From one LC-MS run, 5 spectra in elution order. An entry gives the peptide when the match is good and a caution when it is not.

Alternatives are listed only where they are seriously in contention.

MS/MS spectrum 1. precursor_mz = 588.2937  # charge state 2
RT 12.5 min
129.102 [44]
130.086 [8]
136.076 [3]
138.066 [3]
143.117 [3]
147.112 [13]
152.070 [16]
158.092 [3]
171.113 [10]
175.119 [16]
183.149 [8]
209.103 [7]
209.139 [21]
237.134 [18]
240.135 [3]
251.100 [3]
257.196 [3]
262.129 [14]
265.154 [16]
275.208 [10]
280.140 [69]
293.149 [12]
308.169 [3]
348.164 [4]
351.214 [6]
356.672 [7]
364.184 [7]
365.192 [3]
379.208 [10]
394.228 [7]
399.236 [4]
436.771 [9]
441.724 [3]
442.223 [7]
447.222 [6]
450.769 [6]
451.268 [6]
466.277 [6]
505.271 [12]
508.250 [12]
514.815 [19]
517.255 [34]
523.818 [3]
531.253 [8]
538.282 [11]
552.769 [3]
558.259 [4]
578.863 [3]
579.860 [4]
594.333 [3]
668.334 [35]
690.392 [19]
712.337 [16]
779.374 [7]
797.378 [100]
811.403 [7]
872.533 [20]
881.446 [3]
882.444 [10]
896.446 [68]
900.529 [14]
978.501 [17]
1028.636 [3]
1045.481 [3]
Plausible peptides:
1. AAHVEYSTAAR	very high
Molecular formula: C50H78N16O17
Bond coverage: 7 of 10
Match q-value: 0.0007
Fragment assignments:
797.378 y7
280.140 b3
896.446 y8
668.334 y6
517.255 y9^2
209.139 HV-28 internal
237.134 HV internal
175.119 y1
262.129 b3-18
505.271 y5
508.250 b5
379.208 b4
779.374 y7-18
209.103 AH internal
351.214 a4
136.076 imm. Y
552.769 y10^2
308.169 AHV internal
251.100 YS internal
158.092 y1-17

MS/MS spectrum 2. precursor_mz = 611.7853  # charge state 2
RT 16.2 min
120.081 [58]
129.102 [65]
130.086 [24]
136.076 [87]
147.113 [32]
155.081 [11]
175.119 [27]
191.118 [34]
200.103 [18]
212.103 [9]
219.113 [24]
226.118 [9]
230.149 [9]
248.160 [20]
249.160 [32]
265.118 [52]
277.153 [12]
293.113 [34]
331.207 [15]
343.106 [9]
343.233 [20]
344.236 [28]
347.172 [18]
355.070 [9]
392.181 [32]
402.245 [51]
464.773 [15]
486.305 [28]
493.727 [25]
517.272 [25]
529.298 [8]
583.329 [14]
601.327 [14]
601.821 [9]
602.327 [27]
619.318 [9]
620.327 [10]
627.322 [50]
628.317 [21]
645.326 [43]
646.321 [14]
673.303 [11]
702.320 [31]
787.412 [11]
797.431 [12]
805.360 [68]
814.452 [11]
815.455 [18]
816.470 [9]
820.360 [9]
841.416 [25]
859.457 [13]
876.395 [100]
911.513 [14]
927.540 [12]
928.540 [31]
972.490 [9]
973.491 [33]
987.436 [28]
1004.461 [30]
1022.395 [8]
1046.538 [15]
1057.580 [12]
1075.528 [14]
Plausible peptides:
1. FAQAC[Carbamidomethyl]QDAGVR	very high
Molecular formula: C50H79N17O17S
Bond coverage: 8 of 10
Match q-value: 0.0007
Fragment assignments:
876.395 y8
805.360 y7
120.081 imm. F
402.245 y4
627.322 y6-18
645.326 y6
191.118 a2
1004.461 y9
987.436 y9-17
175.119 y1
517.272 y5
493.727 y9-18^2
219.113 b2
347.172 b3
331.207 y3

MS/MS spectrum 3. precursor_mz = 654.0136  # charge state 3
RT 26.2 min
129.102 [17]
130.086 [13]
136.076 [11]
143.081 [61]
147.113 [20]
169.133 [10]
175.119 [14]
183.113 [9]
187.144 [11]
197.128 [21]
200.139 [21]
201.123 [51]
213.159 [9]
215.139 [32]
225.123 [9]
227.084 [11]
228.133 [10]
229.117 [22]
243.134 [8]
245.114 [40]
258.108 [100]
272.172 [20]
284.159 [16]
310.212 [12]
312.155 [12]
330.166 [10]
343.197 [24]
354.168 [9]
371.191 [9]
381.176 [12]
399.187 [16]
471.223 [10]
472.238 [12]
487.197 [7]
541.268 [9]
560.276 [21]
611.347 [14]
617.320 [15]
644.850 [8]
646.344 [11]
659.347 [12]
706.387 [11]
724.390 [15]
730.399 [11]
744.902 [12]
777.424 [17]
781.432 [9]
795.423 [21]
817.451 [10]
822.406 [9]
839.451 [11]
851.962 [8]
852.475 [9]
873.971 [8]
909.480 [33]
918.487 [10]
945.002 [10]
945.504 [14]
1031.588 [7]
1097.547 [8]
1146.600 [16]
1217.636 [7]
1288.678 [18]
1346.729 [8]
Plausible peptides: no reliable match

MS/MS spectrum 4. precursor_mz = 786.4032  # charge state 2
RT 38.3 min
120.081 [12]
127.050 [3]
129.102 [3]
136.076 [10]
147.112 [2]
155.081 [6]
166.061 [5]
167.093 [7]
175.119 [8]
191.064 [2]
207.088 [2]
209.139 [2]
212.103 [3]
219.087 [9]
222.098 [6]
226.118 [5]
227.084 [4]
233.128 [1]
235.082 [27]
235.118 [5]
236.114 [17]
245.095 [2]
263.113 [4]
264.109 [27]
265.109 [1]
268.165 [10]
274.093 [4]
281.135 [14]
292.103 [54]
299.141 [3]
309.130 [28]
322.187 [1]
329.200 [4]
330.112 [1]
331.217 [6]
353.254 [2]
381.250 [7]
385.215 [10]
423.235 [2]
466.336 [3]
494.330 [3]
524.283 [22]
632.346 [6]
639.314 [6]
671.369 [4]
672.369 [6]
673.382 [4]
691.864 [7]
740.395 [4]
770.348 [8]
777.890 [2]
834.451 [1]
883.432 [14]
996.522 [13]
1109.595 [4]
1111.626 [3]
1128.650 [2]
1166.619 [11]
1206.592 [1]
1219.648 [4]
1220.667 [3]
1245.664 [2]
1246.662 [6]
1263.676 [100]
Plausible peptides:
1. [Carbamidomethyl]-NHPGLLLMDTTFR	low
2. NH[Carbamidomethyl]PGLLLMDTTFR	very low
Fragment assignments, taking the likeliest candidate:
1263.676 y11
292.103 b2-17
309.130 b2
524.283 y4
883.432 y7
281.135 a2
996.522 y8
120.081 imm. F
1166.619 y10
268.165 PGL internal
175.119 y1
770.348 y6
381.250 PGLL internal
691.864 y12-18^2
632.346 y11^2
639.314 y5
155.081 PG internal
1246.662 y11-17
235.118 HP internal
671.369 b6-18
1109.595 y9
494.330 PGLLL internal
777.890 parent-17^2
1245.664 y11-18
423.235 y3
322.187 y2

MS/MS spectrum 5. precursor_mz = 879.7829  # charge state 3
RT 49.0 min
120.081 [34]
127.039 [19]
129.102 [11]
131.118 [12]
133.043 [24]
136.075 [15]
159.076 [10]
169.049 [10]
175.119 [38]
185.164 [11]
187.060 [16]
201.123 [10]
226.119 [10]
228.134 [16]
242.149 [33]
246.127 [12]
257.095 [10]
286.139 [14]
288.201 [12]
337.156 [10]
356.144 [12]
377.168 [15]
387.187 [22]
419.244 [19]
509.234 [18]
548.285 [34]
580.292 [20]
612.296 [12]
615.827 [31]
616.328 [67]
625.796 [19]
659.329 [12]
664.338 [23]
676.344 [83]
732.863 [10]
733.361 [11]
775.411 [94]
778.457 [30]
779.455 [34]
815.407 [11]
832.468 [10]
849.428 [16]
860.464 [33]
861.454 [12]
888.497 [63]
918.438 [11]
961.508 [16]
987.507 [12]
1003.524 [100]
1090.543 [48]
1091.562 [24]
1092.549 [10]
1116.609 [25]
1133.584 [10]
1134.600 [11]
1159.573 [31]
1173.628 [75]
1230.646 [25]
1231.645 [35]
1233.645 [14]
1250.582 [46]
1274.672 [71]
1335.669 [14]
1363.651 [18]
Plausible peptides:
1. LQVEH[Carbamidomethyl]PVTEC[Carbamidomethyl]ITGLDLVQEMIR	moderate
2. LQVE[Carbamidomethyl]HPVTEC[Carbamidomethyl]ITGLDLVQEMIR	very low
Fragment assignments, taking the likeliest candidate:
1003.524 y8
775.411 y6
676.344 y5
1173.628 y10
1274.672 y11
888.497 y7
1090.543 b9
1250.582 b10
175.119 y1
548.285 y4
860.464 b7
242.149 b2
1116.609 y9
133.043 imm. C(cam)
664.338 b5
387.187 TGLD internal
625.796 b10^2
419.244 y3
1363.651 b11
228.134 QV internal
961.508 b8
1335.669 a11
286.139 GLD internal
288.201 y2
987.507 y17^2
733.361 b12^2 M+1
732.863 b12^2
159.076 TG internal
201.123 VT internal
832.468 a7

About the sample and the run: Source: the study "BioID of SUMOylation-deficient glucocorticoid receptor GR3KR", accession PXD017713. Organism: Homo sapiens. Protease used: trypsin. Precursors were fragmented using HCD; instrument: LTQ Orbitrap Elite.